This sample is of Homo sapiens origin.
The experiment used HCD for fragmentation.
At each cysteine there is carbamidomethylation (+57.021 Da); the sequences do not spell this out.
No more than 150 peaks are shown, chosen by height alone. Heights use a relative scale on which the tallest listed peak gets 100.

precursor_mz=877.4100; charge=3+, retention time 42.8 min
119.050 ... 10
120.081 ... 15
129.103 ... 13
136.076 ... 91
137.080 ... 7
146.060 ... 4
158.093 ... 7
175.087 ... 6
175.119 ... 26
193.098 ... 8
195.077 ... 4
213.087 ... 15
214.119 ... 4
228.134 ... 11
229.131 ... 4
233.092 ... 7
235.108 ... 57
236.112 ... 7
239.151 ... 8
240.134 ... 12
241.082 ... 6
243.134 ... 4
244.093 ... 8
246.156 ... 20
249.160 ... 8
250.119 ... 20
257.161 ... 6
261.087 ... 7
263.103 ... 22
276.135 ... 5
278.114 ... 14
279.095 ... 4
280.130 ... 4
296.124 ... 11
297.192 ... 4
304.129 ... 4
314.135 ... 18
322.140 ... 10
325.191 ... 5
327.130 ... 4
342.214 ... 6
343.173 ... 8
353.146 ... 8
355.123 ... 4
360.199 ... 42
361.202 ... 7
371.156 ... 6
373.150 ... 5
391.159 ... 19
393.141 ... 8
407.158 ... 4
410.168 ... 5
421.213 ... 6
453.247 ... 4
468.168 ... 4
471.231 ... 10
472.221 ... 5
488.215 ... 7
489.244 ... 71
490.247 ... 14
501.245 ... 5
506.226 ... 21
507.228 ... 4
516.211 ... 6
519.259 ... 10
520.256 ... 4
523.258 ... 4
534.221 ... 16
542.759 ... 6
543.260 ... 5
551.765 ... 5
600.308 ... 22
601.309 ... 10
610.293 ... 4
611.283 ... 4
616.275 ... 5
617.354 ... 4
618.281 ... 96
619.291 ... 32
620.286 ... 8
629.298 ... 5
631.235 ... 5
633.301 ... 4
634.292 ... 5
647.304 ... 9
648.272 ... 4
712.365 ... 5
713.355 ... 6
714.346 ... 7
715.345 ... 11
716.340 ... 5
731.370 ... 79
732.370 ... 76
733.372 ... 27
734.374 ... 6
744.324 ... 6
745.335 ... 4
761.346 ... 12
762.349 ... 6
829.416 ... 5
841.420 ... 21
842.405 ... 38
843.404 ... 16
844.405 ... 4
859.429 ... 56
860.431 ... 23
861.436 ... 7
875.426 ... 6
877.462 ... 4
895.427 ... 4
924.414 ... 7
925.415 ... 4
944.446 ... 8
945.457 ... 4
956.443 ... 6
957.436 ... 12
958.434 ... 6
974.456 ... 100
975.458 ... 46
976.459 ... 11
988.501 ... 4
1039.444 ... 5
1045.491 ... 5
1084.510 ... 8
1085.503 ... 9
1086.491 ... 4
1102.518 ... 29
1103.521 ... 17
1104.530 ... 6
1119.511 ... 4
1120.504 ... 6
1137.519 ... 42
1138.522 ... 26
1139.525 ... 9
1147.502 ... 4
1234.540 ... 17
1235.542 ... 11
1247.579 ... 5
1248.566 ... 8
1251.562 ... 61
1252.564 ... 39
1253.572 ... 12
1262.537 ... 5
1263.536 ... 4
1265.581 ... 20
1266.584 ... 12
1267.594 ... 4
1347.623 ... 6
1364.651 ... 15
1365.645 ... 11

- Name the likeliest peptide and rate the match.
  MPYKVNPDTGYINYDQLEENAR, 0.99

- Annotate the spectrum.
  974.456 (y_8), 618.281 (y_5), 136.076 (immonium Y), 731.370 (y_6), 732.370 (y_6 13C), 489.244 (y_4), 1251.562 (y_10), 859.429 (y_7), 975.458 (y_8 13C), 1137.519 (y_9), 360.199 (y_3), 1252.564 (y_10 13C), 842.405 (y_7-NH3), 733.372 (y_6 13C2), 175.119 (y_1), 1138.522 (y_9 13C), 860.431 (y_7 13C), 841.420 (y_7-H2O), 506.226 (internal INYD), 250.119 (internal NY-CO), 246.156 (y_2), 314.135 (internal PDT), 1234.540 (y_10-NH3), 843.404 (y_7-NH3 13C), 534.221 (internal PDTGY), 1364.651 (y_11), 213.087 (internal PD), 490.247 (y_4 13C), 278.114 (internal NY), 1253.572 (y_10 13C2), 957.436 (y_8-NH3), 1235.542 (y_10-NH3 13C), 228.134 (internal IN), 296.124 (internal PDT-H2O), 976.459 (y_8 13C2), 1365.645 (y_11 13C), 322.140 (internal TGY), 471.231 (y_4-H2O), 647.304 (internal PDTGYI), 1139.525 (y_9 13C2), 1085.503 (b_10-H2O), 244.093 (internal DQ), 343.173 (y_3-NH3), 1248.566 (b_11-H2O), 393.141 (internal NYD), 158.093 (y_1-NH3), 714.346 (y_6-NH3), 137.080 (immonium Y 13C), 361.202 (y_3 13C), 861.436 (y_7 13C2), 342.214 (internal KVN), 958.434 (y_8-NH3 13C), 371.156 (internal PDTG), 421.213 (y_7-H2O²⁺), 713.355 (y_6-H2O), 734.374 (y_6 13C3), 956.443 (y_8-H2O), 1347.623 (y_11-NH3), 472.221 (y_4-NH3), 1086.491 (b_10-NH3), 214.119 (internal VN), 407.158 (internal YDQ), 844.405 (y_7-NH3 13C2), 507.228 (internal INYD 13C), 327.130 (internal NPD), 243.134 (internal LE), 1119.511 (y_9-H2O), 304.129 (internal TGY-H2O), 229.131 (y_2-NH3)